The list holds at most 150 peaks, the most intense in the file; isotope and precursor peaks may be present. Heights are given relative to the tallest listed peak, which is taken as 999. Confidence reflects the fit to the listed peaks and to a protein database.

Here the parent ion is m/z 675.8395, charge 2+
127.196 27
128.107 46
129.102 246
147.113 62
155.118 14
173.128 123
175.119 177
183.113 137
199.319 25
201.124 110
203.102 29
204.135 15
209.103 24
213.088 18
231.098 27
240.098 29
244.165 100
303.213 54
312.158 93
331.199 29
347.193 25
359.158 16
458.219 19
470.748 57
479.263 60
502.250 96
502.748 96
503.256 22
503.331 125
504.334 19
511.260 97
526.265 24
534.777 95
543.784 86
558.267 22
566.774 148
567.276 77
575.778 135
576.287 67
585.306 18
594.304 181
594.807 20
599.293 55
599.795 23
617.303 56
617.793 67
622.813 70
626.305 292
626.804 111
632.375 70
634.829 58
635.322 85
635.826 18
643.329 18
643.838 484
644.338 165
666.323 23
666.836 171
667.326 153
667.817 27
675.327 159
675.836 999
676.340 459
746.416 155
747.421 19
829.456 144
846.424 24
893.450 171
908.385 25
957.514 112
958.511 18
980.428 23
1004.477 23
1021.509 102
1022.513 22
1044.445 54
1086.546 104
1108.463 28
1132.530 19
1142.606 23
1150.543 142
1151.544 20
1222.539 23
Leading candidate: VTEQM(+15.99)NESLKR - very high, 99%
Modified residues: oxidation on M5
Monoisotopic mass: 1349.6609 Da
Error: +2.6 ppm
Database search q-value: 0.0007
Observed mass: 1349.664 Da
Residues the ladder does not order: S8-L9
Matched peaks: 175.119 (y1), 303.213 (y2), 503.331 (y4), 632.375 (y5), 746.416 (y6), 893.450 (y7), 1021.509 (y8), 511.260 (y8²⁺), 1150.543 (y9), 575.778 (y9²⁺), 626.305 (y10²⁺), 201.124 (b2), 458.219 (b4), 829.456 (y7-CH4SO), 957.514 (y8-CH4SO), 1004.477 (y8-NH3), 479.263 (y8-CH4SO²⁺), 502.250 (y8-H2O²⁺), 502.748 (y8-NH3²⁺), 1132.530 (y9-H2O), 543.784 (y9-CH4SO²⁺), 566.774 (y9-H2O²⁺), 594.304 (y10-CH4SO²⁺), 617.303 (y10-H2O²⁺), 617.793 (y10-NH3²⁺), 183.113 (b2-H2O), 312.158 (b3-H2O), 173.128 (a2), 643.838 (p-CH4SO²⁺), 666.836 (p-H2O²⁺), 667.326 (p-NH3²⁺), 675.836 (p²⁺), 203.102 (int. TE-CO), 213.088 (int. TE-H2O), 231.098 (int. TE), 359.158 (int. TEQ), 504.334 (y4 iso1), 567.276 (y9-H2O²⁺ iso1), 594.807 (y10-CH4SO²⁺ iso1), 626.804 (y10²⁺ iso1), 644.338 (p-CH4SO²⁺ iso1), 676.340 (p²⁺ iso1), 747.421 (y6 iso1), 958.511 (y8-CH4SO iso1), 1022.513 (y8 iso1), 1151.544 (y9 iso1)

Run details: Protease used: trypsin. These are HCD spectra.